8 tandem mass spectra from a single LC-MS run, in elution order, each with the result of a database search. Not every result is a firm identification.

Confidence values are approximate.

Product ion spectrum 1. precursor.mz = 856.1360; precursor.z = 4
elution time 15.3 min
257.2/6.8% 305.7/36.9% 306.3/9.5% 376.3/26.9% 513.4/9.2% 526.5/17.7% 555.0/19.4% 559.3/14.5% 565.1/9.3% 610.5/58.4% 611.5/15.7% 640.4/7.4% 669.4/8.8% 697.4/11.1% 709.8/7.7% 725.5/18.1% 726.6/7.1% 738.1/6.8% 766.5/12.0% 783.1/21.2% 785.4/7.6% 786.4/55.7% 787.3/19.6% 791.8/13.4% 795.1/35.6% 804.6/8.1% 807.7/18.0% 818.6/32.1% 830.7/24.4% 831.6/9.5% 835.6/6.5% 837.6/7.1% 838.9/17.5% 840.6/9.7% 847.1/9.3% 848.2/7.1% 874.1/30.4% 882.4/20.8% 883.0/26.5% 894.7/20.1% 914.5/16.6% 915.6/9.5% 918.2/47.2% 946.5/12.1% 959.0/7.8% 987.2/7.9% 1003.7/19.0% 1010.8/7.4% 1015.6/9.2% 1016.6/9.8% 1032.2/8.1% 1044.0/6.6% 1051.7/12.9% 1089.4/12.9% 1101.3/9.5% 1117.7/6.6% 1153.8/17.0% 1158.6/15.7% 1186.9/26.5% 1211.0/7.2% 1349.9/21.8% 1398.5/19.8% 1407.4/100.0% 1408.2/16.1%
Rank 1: [TMT6plex]-T[Dehydrated]DNAGDQHGGGGGGGGGAGAAGGGGGGENYDDPHK[TMT6plex]
Match confidence: 30%
Close rivals: [TMT6plex]-TDNAGD[Dehydrated]QHGGGGGGGGGAGAAGGGGGGENYDDPHK[TMT6plex] (30%); [TMT6plex]-TD[Dehydrated]NAGDQHGGGGGGGGGAGAAGGGGGGENYDDPHK[TMT6plex] (30%)
Same sequence; the site is what is uncertain.
Protein: Heterogeneous nuclear ribonucleoprotein L (HNRNPL, P14866)
Assigned peaks (first sequence): 610.5 = y3, 305.7 = y3++, 795.1 = y14++, 376.3 = y1, 1186.9 = y27++, 830.7 = y15++, 882.4 = b20++, 894.7 = y17++, 1003.7 = y6, 725.5 = y4, 791.8 = y27+++, 1089.4 = b9-H2O, 766.5 = y13++ or y26-H2O+++, 840.6 = y5, 1101.3 = y24++, 513.4 = y2, 1015.6 = y21++, 987.2 = y20++, 785.4 = b6, 726.6 = y4 13C, 738.1 = y12++, 257.2 = y2++, 1044.0 = y22++, 1117.7 = y7

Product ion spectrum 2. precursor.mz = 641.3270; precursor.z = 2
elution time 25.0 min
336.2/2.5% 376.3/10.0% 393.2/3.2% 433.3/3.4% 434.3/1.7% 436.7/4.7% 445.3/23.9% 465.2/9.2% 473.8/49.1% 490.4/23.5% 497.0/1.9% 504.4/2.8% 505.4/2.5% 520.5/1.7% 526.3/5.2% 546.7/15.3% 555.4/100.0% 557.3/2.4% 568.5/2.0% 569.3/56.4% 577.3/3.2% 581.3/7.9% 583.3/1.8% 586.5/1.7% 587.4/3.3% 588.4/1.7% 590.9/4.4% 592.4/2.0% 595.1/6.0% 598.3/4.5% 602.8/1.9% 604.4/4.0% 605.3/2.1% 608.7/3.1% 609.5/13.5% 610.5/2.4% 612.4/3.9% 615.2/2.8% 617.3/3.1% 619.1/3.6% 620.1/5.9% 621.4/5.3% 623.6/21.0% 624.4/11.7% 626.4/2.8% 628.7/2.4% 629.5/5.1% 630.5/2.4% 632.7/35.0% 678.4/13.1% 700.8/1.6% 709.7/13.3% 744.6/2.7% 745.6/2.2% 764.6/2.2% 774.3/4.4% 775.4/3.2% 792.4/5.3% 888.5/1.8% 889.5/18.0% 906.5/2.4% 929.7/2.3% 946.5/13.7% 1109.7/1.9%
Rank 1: TAYGPNGMNK[TMT6plex]
Match confidence: 99%
Modifications: a TMT 6/10/11-plex tag on K10 | Elemental formula: C52[13C]4H89N14[15N]O17S | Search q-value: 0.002 | Protein: T-complex protein 1 subunit theta (CCT8, P50990) | Stretches of unproven order: P5-N6
Assigned peaks: 555.4 = y8++, 473.8 = y7++, 632.7 = prec-H2O++, 445.3 = y6++, 490.4 = y2, 889.5 = y6, 946.5 = y7, 678.4 = y4, 376.3 = y1, 621.4 = y3, 774.3 = b8-H2O, 590.9 = y9++, 393.2 = b4, 336.2 = b3, 906.5 = b9

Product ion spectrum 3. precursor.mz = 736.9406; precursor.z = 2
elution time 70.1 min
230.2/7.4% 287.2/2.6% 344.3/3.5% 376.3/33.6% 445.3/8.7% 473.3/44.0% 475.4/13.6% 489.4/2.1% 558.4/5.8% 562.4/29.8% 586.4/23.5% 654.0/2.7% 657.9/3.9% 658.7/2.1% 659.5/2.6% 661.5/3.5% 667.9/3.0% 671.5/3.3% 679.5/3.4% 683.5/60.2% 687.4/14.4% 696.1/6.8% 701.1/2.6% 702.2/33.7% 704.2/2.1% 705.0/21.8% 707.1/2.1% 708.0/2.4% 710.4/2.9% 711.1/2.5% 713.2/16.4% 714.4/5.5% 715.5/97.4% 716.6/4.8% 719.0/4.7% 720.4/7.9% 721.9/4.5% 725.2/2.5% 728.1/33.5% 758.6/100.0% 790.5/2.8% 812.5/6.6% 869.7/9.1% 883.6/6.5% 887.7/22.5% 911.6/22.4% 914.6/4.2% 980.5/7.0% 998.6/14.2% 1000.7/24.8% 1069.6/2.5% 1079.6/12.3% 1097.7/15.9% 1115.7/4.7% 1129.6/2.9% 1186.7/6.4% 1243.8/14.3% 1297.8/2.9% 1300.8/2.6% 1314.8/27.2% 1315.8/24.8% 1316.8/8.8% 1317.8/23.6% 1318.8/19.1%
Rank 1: [TMT6plex]-GGEIQ[Deamidated]PVSVK[TMT6plex]
Match confidence: 99%
Modifications: a TMT 6/10/11-plex tag on the N-terminus, deamidation on Q5 and a TMT 6/10/11-plex tag on K10 | Elemental formula: C60[13C]8H115N13[15N]2O20 | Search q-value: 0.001 | Protein: 10 kDa heat shock protein, mitochondrial (HSPE1, P61604) | Stretches of unproven order: none
Assigned peaks: 758.6 = y5, 715.5 = b5, 473.3 = b3, 376.3 = y1, 728.1 = prec-H2O++, 562.4 = y3, 1000.7 = y7, 586.4 = b4, 887.7 = y6, 911.6 = b7, 1097.7 = b9, 687.4 = a5, 998.6 = b8, 475.4 = y2, 1079.6 = b9-H2O, 869.7 = y6-H2O, 445.3 = a3, 980.5 = b8-H2O, 812.5 = b6, 883.6 = a7, 1186.7 = y9, 558.4 = a4, 716.6 = b5 13C, 344.3 = b2, 661.5 = y4, 287.2 = b1

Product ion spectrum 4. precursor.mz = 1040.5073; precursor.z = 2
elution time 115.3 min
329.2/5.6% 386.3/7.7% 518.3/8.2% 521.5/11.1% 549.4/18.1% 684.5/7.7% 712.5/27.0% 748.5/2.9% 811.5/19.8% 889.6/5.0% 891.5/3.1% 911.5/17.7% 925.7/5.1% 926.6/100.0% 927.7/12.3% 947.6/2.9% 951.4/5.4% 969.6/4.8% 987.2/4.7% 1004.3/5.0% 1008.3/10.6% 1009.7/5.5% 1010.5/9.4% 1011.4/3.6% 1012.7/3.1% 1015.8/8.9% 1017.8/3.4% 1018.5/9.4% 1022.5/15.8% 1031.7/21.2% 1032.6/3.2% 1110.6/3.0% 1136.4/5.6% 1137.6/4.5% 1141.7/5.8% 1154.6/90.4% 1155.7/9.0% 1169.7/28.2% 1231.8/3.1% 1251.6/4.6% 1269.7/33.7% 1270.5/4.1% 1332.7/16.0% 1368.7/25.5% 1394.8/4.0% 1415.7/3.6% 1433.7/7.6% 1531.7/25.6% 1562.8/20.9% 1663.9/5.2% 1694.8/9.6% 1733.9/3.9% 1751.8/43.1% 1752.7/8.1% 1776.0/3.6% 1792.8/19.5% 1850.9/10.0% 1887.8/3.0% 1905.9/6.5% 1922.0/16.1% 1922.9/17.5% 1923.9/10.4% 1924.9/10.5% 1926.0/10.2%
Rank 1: [TMT6plex]-VGYYVN[Deamidated]NEYTETELR
Match confidence: 98%
Modifications: a TMT 6/10/11-plex tag on the N-terminus and deamidation on N6 | Elemental formula: C90[13C]4H139N20[15N]O32 | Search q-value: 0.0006 | Protein: Histone chaperone ASF1A (ASF1A, Q9Y294) | Stretches of unproven order: N7-E8
Assigned peaks: 926.6 = b6, 1154.6 = y9, 1751.8 = y14, 1269.7 = y10, 1169.7 = b8, 712.5 = b4, 1531.7 = y12, 1368.7 = y11, 1031.7 = prec-H2O++, 1562.8 = b11, 811.5 = b5, 1792.8 = b13, 549.4 = b3, 911.5 = y7, 1332.7 = b9, 1022.5 = y8-H2O or b7-H2O, 927.7 = b6 13C, 521.5 = a3, 1694.8 = y13, 1155.7 = y9 13C, 518.3 = y4, 1752.7 = y14 13C, 386.3 = b2, 684.5 = a4, 1433.7 = b10, 1905.9 = b14, 1141.7 = a8, 329.2 = b1, 1663.9 = b12, 1251.6 = y10-H2O, 1733.9 = y14-H2O, 1415.7 = b10-H2O, 1776.0 = b13-NH3, 1012.7 = a7, 748.5 = y6

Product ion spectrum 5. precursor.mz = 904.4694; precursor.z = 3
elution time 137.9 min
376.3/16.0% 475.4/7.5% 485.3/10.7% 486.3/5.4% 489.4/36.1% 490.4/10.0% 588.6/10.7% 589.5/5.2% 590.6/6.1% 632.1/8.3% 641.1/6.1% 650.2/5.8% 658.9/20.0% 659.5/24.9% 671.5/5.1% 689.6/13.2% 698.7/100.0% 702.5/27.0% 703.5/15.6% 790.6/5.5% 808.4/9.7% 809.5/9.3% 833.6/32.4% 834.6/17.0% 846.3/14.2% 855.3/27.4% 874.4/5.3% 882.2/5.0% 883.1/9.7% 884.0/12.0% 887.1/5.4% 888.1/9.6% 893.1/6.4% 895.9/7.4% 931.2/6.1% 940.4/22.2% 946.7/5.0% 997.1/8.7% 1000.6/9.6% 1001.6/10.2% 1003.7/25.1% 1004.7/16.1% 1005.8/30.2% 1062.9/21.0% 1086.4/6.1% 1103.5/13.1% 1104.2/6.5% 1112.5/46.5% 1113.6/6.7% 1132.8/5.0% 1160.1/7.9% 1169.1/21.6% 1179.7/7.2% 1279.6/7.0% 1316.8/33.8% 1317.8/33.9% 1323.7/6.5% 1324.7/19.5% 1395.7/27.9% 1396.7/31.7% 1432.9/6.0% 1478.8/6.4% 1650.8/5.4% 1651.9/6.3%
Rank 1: EK[TMT6plex]PSYDTETDPSEGLMNVLK[TMT6plex]
Match confidence: 98%
Modifications: a TMT 6/10/11-plex tag on K2 and a TMT 6/10/11-plex tag on K20 | Elemental formula: C112[13C]8H193N25[15N]2O41S | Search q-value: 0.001 | Protein: Calcyclin-binding protein (CACYBP, Q9HB71) | Stretches of unproven order: E1-S4, Y5-D6, T7-E8, P11-S12
Assigned peaks: 698.7 = b10++, 1112.5 = b18++, 489.4 = y2, 1317.8 = y10 13C, 1316.8 = y10, 833.6 = y5, 1005.8 = b16++, 1395.7 = b10, 855.3 = b13++, 702.5 = y4, 1003.7 = y7, 940.4 = b15++, 1062.9 = b17++, 658.9 = y10++, 1004.7 = y7 13C, 376.3 = y1, 703.5 = y4 13C, 689.6 = b10-H2O++, 588.6 = y3, 490.4 = y2 13C, 475.4 = b6++, 1179.7 = b8, 590.6 = b8++, 641.1 = b9++, 790.6 = b12++, 874.4 = b14-H2O++, 589.5 = y3 13C, 671.5 = b4, 1132.8 = y8, 882.2 = y14++, 946.7 = y6

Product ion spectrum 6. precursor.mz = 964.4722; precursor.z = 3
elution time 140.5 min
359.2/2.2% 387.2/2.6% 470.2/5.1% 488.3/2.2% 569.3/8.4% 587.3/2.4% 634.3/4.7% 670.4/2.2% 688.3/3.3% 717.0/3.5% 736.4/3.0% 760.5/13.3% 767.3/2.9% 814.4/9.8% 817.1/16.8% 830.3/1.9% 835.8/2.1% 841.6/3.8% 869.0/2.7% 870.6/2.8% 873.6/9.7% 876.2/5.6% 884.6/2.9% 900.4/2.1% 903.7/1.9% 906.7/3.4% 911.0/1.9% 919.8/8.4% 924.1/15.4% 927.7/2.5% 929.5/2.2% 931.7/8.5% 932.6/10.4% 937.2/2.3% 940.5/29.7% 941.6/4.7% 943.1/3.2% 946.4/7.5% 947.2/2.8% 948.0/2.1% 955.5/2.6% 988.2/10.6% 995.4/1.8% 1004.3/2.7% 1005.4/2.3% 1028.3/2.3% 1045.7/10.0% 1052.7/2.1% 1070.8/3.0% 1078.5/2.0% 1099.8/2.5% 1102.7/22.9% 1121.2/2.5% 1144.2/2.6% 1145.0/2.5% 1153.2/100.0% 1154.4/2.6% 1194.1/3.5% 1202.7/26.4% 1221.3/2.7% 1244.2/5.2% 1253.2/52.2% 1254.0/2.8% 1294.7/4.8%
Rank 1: DGDVTVTNDGATILSMM[Oxidation]DVDHQIAK[TMT6plex]
Match confidence: 55%
Close rivals: DGDVTVTNDGATILSM[Oxidation]MDVDHQIAK[TMT6plex] (45%)
Same sequence; the site is what is uncertain.
Protein: T-complex protein 1 subunit epsilon (CCT5, P48643)
Assigned peaks (first sequence): 1153.2 = y19++, 1253.2 = y21++, 940.5 = y6, 1202.7 = y20++, 1102.7 = y18++ or b21++, 817.1 = y12++, 924.1 = y14++, 760.5 = y11++, 988.2 = y16++, 1045.7 = y17++, 873.6 = y13++, 569.3 = b6-H2O, 470.2 = b5-H2O, 941.6 = y6 13C, 387.2 = b4, 587.3 = b6, 488.3 = b5, 900.4 = b9-NH3

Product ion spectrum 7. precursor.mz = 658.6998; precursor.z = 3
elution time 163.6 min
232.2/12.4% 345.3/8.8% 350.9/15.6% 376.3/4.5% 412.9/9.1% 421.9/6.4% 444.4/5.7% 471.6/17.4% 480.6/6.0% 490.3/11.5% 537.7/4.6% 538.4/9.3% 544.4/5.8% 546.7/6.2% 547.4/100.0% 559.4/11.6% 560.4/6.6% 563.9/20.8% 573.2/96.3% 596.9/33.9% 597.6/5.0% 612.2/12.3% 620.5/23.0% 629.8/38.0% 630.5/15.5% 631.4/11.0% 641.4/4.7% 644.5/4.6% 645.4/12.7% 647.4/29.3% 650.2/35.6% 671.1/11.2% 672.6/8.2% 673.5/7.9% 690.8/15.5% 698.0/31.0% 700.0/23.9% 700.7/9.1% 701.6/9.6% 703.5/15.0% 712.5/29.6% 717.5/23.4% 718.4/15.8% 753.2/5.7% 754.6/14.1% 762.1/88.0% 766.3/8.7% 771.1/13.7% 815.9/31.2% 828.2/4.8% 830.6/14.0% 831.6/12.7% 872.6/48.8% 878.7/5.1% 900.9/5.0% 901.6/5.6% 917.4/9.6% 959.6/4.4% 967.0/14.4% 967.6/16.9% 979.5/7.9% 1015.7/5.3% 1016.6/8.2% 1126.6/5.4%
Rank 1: [TMT6plex]-GGSIQTSVNALSADVLGR
Match confidence: 90%
Modifications: a TMT 6/10/11-plex tag on the N-terminus | Elemental formula: C80[13C]4H145N24[15N]O29 | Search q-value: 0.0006 | Protein: T-complex protein 1 subunit eta (CCT7, Q99832) | Stretches of unproven order: G1-I4, Q5-V8, G17-R18
Assigned peaks: 573.2 = b10++, 629.8 = b11++, 717.5 = y7, 620.5 = b11-H2O++, 563.9 = b10-H2O++, 630.5 = y6, 830.6 = y8, 232.2 = y2, 559.4 = y5, 345.3 = y3, 766.3 = b14++, 544.4 = b4, 444.4 = y4, 901.6 = y9, 1126.6 = b10-H2O, 1015.7 = y10, 537.7 = b9++, 644.5 = a5, 959.6 = b8

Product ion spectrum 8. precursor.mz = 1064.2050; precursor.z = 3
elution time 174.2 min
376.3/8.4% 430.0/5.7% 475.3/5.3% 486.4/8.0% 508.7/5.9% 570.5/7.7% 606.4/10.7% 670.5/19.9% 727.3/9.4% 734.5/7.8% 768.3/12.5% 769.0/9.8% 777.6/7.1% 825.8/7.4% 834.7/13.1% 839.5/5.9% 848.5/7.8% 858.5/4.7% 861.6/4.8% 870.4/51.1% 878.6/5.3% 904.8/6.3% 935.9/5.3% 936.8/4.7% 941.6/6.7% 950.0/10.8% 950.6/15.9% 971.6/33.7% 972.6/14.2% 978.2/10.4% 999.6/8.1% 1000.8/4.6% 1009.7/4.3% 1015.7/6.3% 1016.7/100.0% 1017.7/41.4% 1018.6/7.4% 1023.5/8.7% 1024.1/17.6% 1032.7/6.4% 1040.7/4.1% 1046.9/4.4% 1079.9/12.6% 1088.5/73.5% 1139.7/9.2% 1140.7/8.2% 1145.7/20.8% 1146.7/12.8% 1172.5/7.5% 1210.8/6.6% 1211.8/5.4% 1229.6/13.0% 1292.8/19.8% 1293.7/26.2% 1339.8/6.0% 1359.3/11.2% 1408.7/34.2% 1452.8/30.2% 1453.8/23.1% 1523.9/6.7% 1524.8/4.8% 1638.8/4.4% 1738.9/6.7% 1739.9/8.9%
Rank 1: [TMT6plex]-AYHEQLS[Dehydrated]VAEITNAC[Carbamidomethyl]FEPANQMVK[TMT6plex]
Match confidence: 60%
Close rivals: [TMT6plex]-AYHEQLSVAE[Dehydrated]ITNAC[Carbamidomethyl]FEPANQMVK[TMT6plex] (15%); [TMT6plex]-AYHEQLSVAEIT[Dehydrated]NAC[Carbamidomethyl]FEPANQMVK[TMT6plex] (10%)
Same sequence; the site is what is uncertain.
Assigned peaks (first sequence): 1016.7 = y7, 1088.5 = b17++, 870.4 = y13++ or b14++, 1017.7 = y7 13C, 971.6 = b6, 1452.8 = y10 or b11, 1145.7 = y8, 670.5 = b10++, 1292.8 = y9, 972.6 = b6 13C, 834.7 = b13++, 1229.6 = b20++, 1146.7 = y8 13C, 950.0 = b15++, 606.4 = y3, 727.3 = b11++ or y10++, 1139.7 = b8, 1023.5 = b16++ or b7-NH3, 376.3 = y1, 1140.7 = b8 13C, 999.6 = y7-NH3, 486.4 = b6++, 848.5 = y5, 734.5 = y4, 570.5 = b8++, 777.6 = b12++, 1523.9 = y11, 1210.8 = b9, 1339.8 = b10, 430.0 = b5++, 1211.8 = b9 13C, 475.3 = y2, 1524.8 = y11 13C, 858.5 = b5, 1000.8 = y7-NH3 13C, 1040.7 = b7

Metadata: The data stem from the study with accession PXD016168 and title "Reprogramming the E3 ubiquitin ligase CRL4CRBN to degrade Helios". The sample under study is from Homo sapiens. The sample: run type: fraction series; strain: Jurkat; material: cells; health: T-cell acute lymphoblastic leukemia cell line; time: 4 hours; tmt channels: vehicle (DMSO) x3, ALV1 1 µM, ALV2 1 µM; fraction: 19. The sample was digested using trypsin. The instrument was Orbitrap Fusion Lumos, and the fragmentation method was CID. The fragment scans are low resolution (about ±0.5 m/z).